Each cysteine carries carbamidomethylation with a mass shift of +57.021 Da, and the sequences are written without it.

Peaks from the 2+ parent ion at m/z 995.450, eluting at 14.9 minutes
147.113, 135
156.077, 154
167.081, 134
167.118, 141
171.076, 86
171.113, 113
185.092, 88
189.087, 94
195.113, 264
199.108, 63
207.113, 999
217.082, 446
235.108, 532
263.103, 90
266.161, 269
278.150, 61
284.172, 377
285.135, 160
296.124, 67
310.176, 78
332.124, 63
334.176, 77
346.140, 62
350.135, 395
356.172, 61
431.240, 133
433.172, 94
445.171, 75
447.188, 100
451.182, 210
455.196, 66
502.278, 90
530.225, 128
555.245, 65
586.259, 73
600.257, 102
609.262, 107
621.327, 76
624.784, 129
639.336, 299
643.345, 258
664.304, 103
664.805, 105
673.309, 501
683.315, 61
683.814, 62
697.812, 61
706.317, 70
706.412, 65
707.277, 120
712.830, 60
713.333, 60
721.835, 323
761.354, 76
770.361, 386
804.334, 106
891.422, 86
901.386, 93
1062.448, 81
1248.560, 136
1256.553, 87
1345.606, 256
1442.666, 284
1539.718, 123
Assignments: 147.113 (y1+), 284.172 (y2+), 431.240 (y3+), 502.278 (y4+), 639.336 (y5+), 891.422 (y7+), 1248.560 (y10+), 624.784 (y10++), 1345.606 (y11+), 673.309 (y11++), 1442.666 (y12+), 721.835 (y12++), 1539.718 (y13+), 770.361 (y13++), 235.108 (b2+), 350.135 (b3+), 451.182 (b4+), 266.161 (y2-H2O+), 664.304 (y11-H2O++), 712.830 (y12-H2O++), 761.354 (y13-H2O++), 332.124 (b3-H2O+), 433.172 (b4-H2O+), 530.225 (b5-H2O+), 207.113 (a2+), 167.118 (int. PP-CO), 171.113 (int. TP-CO), 189.087 (int. DT-CO), 195.113 (int. PP), 199.108 (int. TP), 217.082 (int. DT), 263.103 (int. FD), 285.135 (int. FH), 356.172 (int. HAF), 455.196 (int. PPME), 707.277 (int. PPMEHD), 664.805 (y11-H2O++ 13C), 713.333 (y12-H2O++ 13C)
Top candidate: SFDTPPPPMEHDHAFHK
Estimated probability: 0.99
Bonds covered: 12 of 16 | Neutral mass: 1988.885 Da | Order not shown by the fragments: S1-F2, P8-E10, H11-D12

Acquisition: Experimental condition: organism: Vibrio anguillarum. Protein cleavage by trypsin. Mass spectrometer: Q Exactive. Fragmentation method: HCD.